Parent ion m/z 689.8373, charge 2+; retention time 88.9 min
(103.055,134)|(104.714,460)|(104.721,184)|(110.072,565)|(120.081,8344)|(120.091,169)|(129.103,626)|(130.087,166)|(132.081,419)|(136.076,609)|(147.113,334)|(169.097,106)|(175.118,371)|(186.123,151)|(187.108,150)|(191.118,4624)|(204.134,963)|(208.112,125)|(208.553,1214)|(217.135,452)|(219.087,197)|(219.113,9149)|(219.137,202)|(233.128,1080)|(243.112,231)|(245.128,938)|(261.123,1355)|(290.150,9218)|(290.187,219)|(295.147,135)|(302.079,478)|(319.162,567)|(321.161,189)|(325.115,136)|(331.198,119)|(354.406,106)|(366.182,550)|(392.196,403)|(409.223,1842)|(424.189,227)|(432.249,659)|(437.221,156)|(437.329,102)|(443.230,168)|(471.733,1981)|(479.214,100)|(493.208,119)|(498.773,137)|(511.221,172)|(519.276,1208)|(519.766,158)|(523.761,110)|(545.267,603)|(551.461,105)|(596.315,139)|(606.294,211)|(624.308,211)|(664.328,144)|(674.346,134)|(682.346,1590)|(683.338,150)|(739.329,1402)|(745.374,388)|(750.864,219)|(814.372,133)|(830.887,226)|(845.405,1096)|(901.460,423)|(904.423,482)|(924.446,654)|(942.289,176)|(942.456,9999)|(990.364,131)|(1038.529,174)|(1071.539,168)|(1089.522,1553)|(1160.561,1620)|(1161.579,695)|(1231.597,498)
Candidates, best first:
* FAAFPYYSLDGK (secure, 99%)
Modifications: none; Calculated monoisotopic mass: 1377.6605 Da; Explained intensity: 85%; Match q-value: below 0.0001; Order not fixed by the main ion series: none
Fragment annotation: immonium F at 120.081; y(1)-18 at 129.103; y(1)-17 at 130.087; immonium Y at 136.076; y(1) at 147.113; y(2)-18 at 186.123; y(2)-17 at 187.108; a(2) at 191.118; y(2) at 204.134; FP-28 internal at 217.135; b(2) at 219.113; PY-28 internal at 233.128; FP internal at 245.128; PY internal at 261.123; b(3) at 290.150; y(3) at 319.162; a(4) at 409.223; PYY internal at 424.189; y(4) at 432.249; b(4) at 437.221; y(8)^2+ at 471.733; YSLD internal at 479.214; PYYS internal at 511.221; y(5) at 519.276; y(9)^2+ at 545.267; y(6)-18 at 664.328; y(6) at 682.346; PYYSLD internal at 739.329; y(7) at 845.405; y(8)-18 at 924.446; y(8) at 942.456; y(9) at 1089.522; y(10) at 1160.561; y(11) at 1231.597

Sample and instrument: Organism(s): Arabidopsis thaliana. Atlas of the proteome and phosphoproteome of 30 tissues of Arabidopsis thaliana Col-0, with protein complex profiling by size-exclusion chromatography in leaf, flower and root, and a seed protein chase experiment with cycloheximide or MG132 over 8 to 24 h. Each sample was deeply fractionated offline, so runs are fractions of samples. The sample: strain: Columbia-0; genotype: wild type. The digesting enzyme was trypsin. MS/MS on Q Exactive HF, fragmentation by HCD.